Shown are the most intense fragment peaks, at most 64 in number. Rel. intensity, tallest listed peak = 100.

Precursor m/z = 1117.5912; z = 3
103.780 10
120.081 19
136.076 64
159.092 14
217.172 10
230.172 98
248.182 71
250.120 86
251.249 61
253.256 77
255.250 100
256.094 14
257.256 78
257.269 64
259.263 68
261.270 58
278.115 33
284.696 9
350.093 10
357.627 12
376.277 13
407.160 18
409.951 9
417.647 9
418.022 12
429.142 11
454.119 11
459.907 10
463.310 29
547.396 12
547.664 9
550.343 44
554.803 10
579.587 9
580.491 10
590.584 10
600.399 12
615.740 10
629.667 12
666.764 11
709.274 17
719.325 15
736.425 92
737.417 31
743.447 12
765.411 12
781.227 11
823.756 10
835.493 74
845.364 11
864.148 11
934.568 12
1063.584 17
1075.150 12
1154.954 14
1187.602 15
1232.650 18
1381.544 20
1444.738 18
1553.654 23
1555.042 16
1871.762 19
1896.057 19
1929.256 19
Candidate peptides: {"NYEGSFFLEK(tmt)LNTGASIDSNVVWSSK(tmt)": "good, 90%"}
Modified residues: a TMT 6/10/11-plex tag on K10 and a TMT 6/10/11-plex tag on K26 | Theoretical neutral mass: 3349.7236 Da | Backbone bonds with an ion: 9 of 25 | Precursor neutral mass: 3349.752 Da
Peak annotations:
103.780 10 none
120.081 19 imm F
136.076 64 imm Y
159.092 14 imm W
217.172 10 none
230.172 98 whole tag
248.182 71 none
250.120 86 a2
251.249 61 none
253.256 77 none
255.250 100 none
256.094 14 none
257.256 78 none
257.269 64 none
259.263 68 none
261.270 58 none
278.115 33 b2
284.696 9 none
350.093 10 none
357.627 12 none
376.277 13 y1
407.160 18 b3
409.951 9 none
417.647 9 none
418.022 12 none
429.142 11 none
454.119 11 none
459.907 10 none
463.310 29 y2
547.396 12 none
547.664 9 none
550.343 44 y3
554.803 10 none
579.587 9 none
580.491 10 none
590.584 10 none
600.399 12 LEK(tmt) internal
615.740 10 none
629.667 12 none
666.764 11 none
709.274 17 none
719.325 15 none
736.425 92 y4
737.417 31 none
743.447 12 none
765.411 12 none
781.227 11 none
823.756 10 none
835.493 74 y5
845.364 11 none
864.148 11 none
934.568 12 y6
1063.584 17 none
1075.150 12 none
1154.954 14 none
1187.602 15 none
1232.650 18 y9-18
1381.544 20 none
1444.738 18 b10
1553.654 23 none
1555.042 16 none
1871.762 19 none
1896.057 19 none
1929.256 19 none

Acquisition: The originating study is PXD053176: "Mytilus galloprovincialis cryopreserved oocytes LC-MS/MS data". Source organism: Mytilus galloprovincialis. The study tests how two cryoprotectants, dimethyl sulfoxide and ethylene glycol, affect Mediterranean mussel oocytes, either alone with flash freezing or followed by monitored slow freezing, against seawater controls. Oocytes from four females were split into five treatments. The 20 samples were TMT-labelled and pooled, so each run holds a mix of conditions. Protease for the digest: trypsin. For these measurements the instrument was LTQ Orbitrap Elite.